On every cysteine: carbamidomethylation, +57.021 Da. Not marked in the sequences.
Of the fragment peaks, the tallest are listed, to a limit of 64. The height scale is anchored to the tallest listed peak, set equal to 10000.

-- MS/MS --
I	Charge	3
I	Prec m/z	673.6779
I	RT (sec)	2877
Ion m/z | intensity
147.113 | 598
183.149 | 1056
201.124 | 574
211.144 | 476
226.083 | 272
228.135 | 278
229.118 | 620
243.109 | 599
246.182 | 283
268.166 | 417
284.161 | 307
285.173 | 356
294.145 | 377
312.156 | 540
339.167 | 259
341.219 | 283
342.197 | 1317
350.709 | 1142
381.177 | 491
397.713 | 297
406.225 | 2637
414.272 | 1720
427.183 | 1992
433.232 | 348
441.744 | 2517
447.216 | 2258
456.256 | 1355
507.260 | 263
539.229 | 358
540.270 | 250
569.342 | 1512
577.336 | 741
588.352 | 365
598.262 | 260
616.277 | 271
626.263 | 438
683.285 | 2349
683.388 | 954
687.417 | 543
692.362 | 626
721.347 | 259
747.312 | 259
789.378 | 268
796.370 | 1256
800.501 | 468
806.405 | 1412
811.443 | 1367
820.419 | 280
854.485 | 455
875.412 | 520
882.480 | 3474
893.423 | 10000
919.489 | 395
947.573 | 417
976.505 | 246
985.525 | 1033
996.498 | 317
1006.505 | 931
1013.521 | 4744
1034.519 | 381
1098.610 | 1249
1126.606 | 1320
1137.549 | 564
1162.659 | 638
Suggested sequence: RDLALNQAMIPLGSCTMK - confident
Mods: only the fixed ones; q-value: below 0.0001; From protein: Glycine dehydrogenase (decarboxylating) (gcvP, Q7N199); Location: 498-515; Precursor neutral mass: 2018.012 Da; Order taken from the database: R1-A4, C15-M17
Annotated peaks:
- y1, 147.113
- y4, 539.229
- y5, 626.263
- y6, 683.285
- y7, 796.370
- y8, 893.423
- y8^2, 447.216
- y9, 1006.505
- y10, 1137.549
- b4, 456.256
- b5, 569.342
- b5^2, 285.173
- b6, 683.388
- b6^2, 342.197
- b7, 811.443
- b7^2, 406.225
- b8, 882.480
- b8^2, 441.744
- b9, 1013.521
- b9^2, 507.260
- b10, 1126.606
- y8-18, 875.412
- b7-17^2, 397.713
- b8-17^2, 433.232
- b9-17, 996.498
- a8, 854.485
- a9, 985.525
- a10, 1098.610
- int IP-28, 183.149
- int DL-28, 201.124
- int IP, 211.144
- int LN, 228.135
- int DL, 229.118
- int PLG, 268.166
- int PLGSCT, 616.277
Likely interfering peptide: GQGGTFLVQIATR [z=2] - b3 243.109, y5 588.352, y6 687.417, y7 800.501, y8 947.573, y11 1162.659

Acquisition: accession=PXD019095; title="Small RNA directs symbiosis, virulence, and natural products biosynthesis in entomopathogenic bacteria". Organism: Photorhabdus laumondii. Digestion was done with trypsin. The measurements were made on Q Exactive.